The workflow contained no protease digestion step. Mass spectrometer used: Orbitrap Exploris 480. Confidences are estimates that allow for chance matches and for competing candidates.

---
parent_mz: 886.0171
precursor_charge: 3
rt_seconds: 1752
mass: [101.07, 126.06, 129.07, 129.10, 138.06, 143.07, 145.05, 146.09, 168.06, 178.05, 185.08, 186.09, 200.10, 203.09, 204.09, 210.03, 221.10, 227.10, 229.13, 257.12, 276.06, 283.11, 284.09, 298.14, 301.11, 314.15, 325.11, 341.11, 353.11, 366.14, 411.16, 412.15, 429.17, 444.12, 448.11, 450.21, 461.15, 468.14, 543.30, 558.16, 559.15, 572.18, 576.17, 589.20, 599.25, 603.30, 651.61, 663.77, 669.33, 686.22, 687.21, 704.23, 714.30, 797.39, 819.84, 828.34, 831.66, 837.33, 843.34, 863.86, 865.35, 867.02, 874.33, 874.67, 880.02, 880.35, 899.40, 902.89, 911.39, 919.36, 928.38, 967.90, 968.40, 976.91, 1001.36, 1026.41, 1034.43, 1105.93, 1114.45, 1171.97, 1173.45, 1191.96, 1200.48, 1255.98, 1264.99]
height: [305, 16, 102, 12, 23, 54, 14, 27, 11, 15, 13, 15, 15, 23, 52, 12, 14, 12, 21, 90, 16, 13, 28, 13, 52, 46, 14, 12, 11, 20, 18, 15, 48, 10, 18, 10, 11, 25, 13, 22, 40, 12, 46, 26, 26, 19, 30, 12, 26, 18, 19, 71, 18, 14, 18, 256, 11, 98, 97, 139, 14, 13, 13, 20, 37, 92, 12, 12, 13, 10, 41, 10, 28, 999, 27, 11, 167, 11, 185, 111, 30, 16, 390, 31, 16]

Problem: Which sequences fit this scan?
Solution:
1) GAQGDC(cam)DPEAPMTEGTRC(cam)C(cam)RQEM | very strong

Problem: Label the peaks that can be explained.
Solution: 976.91 y16^2, 101.07 a2, 828.34 y13^2, 1114.45 y18^2, 1034.43 y17^2, 863.86 y14^2, 129.07 b2, 843.34 y21^3, 880.35 p-NH3^3, 257.12 b3, 704.23 b7, 301.11 QGD internal, 429.17 b5, 314.15 b4, 928.38 y15^2, 880.02 p-H2O^3, 1255.98 y21-NH3^2, 968.40 y16-NH3^2, 1001.36 b10, 589.20 b6, 599.25 y9^2, 229.13 a3, 687.21 b7-NH3, 714.30 y11^2, 411.16 b5-H2O, 448.11 GDC(cam)D internal, 686.22 b7-H2O, 1191.96 y20-NH3^2, 276.06 DC(cam) internal, 412.15 b5-NH3, 186.09 QG internal, 200.10 AQ internal, 298.14 PEA internal, 663.77 y10^2, 227.10 PE internal, 572.18 b6-NH3, 1105.93 y18-NH3^2, 461.15 QGDC(cam) internal, 967.90 y16-H2O^2